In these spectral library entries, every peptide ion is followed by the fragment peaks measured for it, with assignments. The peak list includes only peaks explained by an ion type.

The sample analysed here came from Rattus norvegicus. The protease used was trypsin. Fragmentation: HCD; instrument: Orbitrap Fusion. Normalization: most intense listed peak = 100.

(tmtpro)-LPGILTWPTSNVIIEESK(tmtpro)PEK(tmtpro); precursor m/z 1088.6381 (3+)
[155.081,6] internal PG
[159.092,20] immonium W
[199.108,4] internal PT
[268.165,13] internal PGI
[301.150,3] internal SNV
[305.214,31] whole tag
[381.250,6] internal PGIL
[390.303,33] a1
[400.183,6] internal PTSN
[418.298,100] b1
[451.320,21] y1
[482.297,5] internal PGILT
[499.251,13] internal PTSNV
[572.372,11] b3
[580.362,5] y2
[598.879,4] y5++
[612.335,5] internal PTSNVI
[657.462,6] a4
[668.376,3] internal PGILTW
[677.415,52] y3
[685.457,22] b4
[784.463,4] y8++
[798.540,18] b5
[841.004,3] y9++
[881.578,13] b6-H2O
[899.588,19] b6
[1057.674,4] a7
[1067.656,7] b7-H2O
[1085.668,7] b7
[1109.716,3] y4
[1183.163,2] y15++
[1196.750,4] y5
[1325.793,3] y6
[1454.834,5] y7
[1567.918,5] y8
[1681.009,2] y9
Estimated confidence: confident

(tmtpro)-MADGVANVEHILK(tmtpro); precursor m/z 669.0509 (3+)
[186.087,10] internal AN
[223.155,19] internal HI-CO
[249.098,5] internal EH-H2O
[251.150,11] internal HI
[267.108,13] internal EH
[305.214,24] whole tag
[380.193,8] internal EHI
[407.777,10] y4++
[408.260,6] a1
[436.254,15] b1
[451.320,100] y1
[507.292,8] b2
[564.404,89] y2
[622.318,28] b3
[664.832,17] b10++
[677.488,34] y3
[679.340,51] b4
[750.414,10] a5
[778.409,33] b5
[814.546,15] y4
[849.446,26] b6
[943.589,6] y5
[963.489,31] b7
[1062.556,10] b8
[1191.598,22] b9
Estimated confidence: confident

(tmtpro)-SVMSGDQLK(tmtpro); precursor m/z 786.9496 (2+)
[305.214,44] whole tag
[364.251,10] a1
[392.246,71] b1
[451.320,100] y1
[463.320,18] a2
[473.304,10] b2-H2O
[491.315,53] b2
[564.404,31] y2
[594.360,9] a3
[622.355,43] b3
[674.452,5] y3-H2O
[675.436,21] y3-NH3
[681.390,4] a4
[692.462,39] y3
[709.388,24] b4
[766.409,10] b5
[778.439,4] precursor-NH3++
[807.489,10] y4
[864.510,15] y5
[881.435,72] b6
[951.542,27] y6
[981.498,9] a7
[1009.494,48] b7
[1082.583,20] y7
[1094.583,6] a8
[1122.578,26] b8
[1181.651,8] y8
Estimated confidence: confident